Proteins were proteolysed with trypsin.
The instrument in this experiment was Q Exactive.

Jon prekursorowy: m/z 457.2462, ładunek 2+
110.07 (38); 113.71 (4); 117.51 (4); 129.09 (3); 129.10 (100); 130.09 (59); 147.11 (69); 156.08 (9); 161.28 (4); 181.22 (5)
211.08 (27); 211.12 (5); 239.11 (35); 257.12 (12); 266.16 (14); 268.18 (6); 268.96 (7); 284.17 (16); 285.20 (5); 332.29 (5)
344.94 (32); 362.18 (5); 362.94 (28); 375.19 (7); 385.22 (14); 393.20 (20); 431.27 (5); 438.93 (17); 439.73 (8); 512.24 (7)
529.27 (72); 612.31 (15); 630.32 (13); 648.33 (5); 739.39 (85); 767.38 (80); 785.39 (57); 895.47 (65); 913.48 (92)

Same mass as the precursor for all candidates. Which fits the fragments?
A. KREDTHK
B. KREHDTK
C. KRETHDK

A, KREDTHK.

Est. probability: 0.99
Fragment ions: 147.11: y1, 284.17: y2, 385.22: y3, 785.39: y6, 393.20: y6++, 285.20: b2, 529.27: b4, 630.32: b5, 767.38: b6, 129.10: y1-H2O, 130.09: y1-NH3, 266.16: y2-H2O, 268.18: b2-NH3, 512.24: b4-NH3, 612.31: b5-H2O, 375.19: b6-H2O++, 739.39: a6, 913.48: precursor, 211.12: int(TH-CO), 239.11: int(TH), 110.07: H immonium